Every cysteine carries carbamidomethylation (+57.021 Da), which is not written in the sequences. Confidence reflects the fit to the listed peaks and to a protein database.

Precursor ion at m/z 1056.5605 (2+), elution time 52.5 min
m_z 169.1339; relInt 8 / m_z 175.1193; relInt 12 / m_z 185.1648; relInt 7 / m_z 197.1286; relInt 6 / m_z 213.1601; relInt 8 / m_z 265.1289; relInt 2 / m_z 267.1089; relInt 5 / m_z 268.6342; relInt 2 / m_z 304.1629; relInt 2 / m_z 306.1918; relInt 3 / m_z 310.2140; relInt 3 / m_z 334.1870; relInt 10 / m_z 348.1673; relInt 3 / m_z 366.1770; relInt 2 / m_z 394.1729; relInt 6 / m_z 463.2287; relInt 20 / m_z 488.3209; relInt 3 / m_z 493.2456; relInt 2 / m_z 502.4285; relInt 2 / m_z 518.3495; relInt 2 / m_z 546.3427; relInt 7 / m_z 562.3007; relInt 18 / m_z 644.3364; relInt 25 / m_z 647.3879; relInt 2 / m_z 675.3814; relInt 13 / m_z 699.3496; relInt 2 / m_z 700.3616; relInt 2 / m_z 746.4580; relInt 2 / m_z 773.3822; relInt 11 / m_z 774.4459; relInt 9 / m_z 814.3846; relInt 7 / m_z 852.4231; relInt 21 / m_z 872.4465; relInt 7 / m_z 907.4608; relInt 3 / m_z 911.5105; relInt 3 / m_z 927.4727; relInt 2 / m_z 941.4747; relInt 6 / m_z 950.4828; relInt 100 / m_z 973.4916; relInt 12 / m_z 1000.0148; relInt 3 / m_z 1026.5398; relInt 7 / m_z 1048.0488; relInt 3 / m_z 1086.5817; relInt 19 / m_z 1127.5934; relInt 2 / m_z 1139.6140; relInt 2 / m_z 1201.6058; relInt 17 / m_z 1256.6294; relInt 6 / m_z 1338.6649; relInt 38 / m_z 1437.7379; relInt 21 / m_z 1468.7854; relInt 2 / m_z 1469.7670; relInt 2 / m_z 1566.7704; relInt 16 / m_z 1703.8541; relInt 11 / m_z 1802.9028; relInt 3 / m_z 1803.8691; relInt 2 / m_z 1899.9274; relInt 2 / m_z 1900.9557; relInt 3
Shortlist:
1. IVPVHEVHDLTVEGPSVER (0.99)
Intensity explained: 90%
Bonds covered: 15 of 18
From protein: Acetolactate synthase small subunit (Pden_2170, A1B418)
Protein positions: 94-112
Taxon: Paracoccus denitrificans
Order not shown by the fragments: G14-V17
Interpreted peaks: 169.1339 = internal-VP-CO | 175.1193 = y1 | 185.1648 = a2 | 197.1286 = internal-VP | 213.1601 = b2 | 267.1089 = internal-HE | 304.1629 = y2 | 310.2140 = b3 | 334.1870 = internal-PVH | 348.1673 = internal-VHE-H2O | 366.1770 = internal-VHE | 463.2287 = internal-PVHE | 518.3495 = a5 | 546.3427 = b5 | 562.3007 = internal-PVHEV | 644.3364 = y6 | 647.3879 = a6 | 675.3814 = b6 | 746.4580 = a7 | 773.3822 = y7 | 774.4459 = b7 | 852.4231 = y15++ | 872.4465 = y8 | 911.5105 = b8 | 941.4747 = y17-H2O++ | 950.4828 = y17++ | 973.4916 = y9 | 1000.0148 = y18++ | 1026.5398 = b9 | 1048.0488 = parent-NH3++ | 1086.5817 = y10 | 1139.6140 = b10 | 1201.6058 = y11 | 1338.6649 = y12 | 1437.7379 = y13 | 1468.7854 = b13 | 1566.7704 = y14 | 1703.8541 = y15 | 1802.9028 = y16

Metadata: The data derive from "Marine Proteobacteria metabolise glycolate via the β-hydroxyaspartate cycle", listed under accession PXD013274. The biological source of the sample is Paracoccus denitrificans PD1222. Experimental condition: strain: PD1222; material: cells; time: mid-exponential phase; extract: SDS lysate, tryptic peptides (SP3). Digested with trypsin. These spectra were measured on Q Exactive.